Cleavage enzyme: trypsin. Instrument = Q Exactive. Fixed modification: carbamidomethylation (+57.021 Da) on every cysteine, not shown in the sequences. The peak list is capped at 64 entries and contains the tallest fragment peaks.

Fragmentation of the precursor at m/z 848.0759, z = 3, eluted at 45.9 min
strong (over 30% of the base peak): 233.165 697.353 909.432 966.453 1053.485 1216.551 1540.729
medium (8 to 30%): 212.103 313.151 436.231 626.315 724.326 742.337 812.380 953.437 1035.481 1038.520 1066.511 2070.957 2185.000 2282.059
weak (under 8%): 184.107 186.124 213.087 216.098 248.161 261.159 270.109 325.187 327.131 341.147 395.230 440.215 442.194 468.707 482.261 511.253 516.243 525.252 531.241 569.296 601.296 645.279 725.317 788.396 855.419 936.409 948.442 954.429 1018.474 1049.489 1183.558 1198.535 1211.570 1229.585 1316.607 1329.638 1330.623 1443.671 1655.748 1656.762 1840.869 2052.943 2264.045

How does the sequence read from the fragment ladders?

The neutral mass of the precursor (m/z 848.0759, 3+) is 2541.206 Da.

y series (read from the C-terminus; start 19.018, water plus a proton):
y2 248.161: +229.143 = a gap consistent with K + T
y3 395.230: +147.069 = F
y4 482.261: +87.031 = S
y5 569.296: +87.035 = S
y6 626.315: +57.019 = G
y7 697.353: +71.038 = A
y8 812.380: +115.027 = D
y9 909.432: +97.052 = P
y10 966.453: +57.021 = G
y11 1053.485: +87.032 = S
y12 1216.551: +163.066 = Y
y13 1329.638: +113.087 = L/I
y14 1443.671: +114.033 = N
y15 1540.729: +97.058 = P
y16 1655.748: +115.019 = D
y18 1840.869: +185.121 = a gap consistent with G + K
y20 2070.957: +230.088 = a gap consistent with E + T
y21 2185.000: +114.043 = N
y22 2282.059: +97.059 = P
Delta mass, final y ion to intact peptide (MH+): 260.15 = a gap consistent with F + L/I

Putting the steps together: <260.15>PN<230.088><185.121>DPNLYSGPDAGSSF<229.143>. This is not a full sequence. I and L are not distinguished.

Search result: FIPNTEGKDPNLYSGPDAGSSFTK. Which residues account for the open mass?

- FI: calculated 260.152, observed 260.15
- TE: calculated 230.090, observed 230.088
- GK: calculated 185.116, observed 185.121
- TK: calculated 229.143, observed 229.143
The whole peptide comes to 2541.202 Da, against 2541.206 measured.

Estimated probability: 99%
Labelled peaks: 184.107 [int(PN-CO)], 186.124 [int(GK)], 212.103 [int(PN)], 213.087 [int(DP)], 216.098 [int(NT)], 233.165 [a2], 248.161 [y2], 261.159 [b2], 270.109 [int(GPD)], 313.151 [int(PNT)], 325.187 [int(IPN)], 327.131 [int(DPN)], 341.147 [int(GPDA)], 395.230 [y3], 440.215 [int(DPNL)], 442.194 [int(PNTE)], 482.261 [y4], 569.296 [y5], 626.315 [y6], 697.353 [y7], 742.337 [b7-NH3], 812.380 [y8], 909.432 [y9], 948.442 [y10-H2O], 966.453 [y10], 1035.481 [y11-H2O], 1053.485 [y11], 1216.551 [y12], 1329.638 [y13], 1443.671 [y14], 1540.729 [y15], 1655.748 [y16], 1656.762 [y16 M+1], 1840.869 [y18], 2052.943 [y20-H2O], 2070.957 [y20], 2185.000 [y21], 2264.045 [y22-H2O], 2282.059 [y22]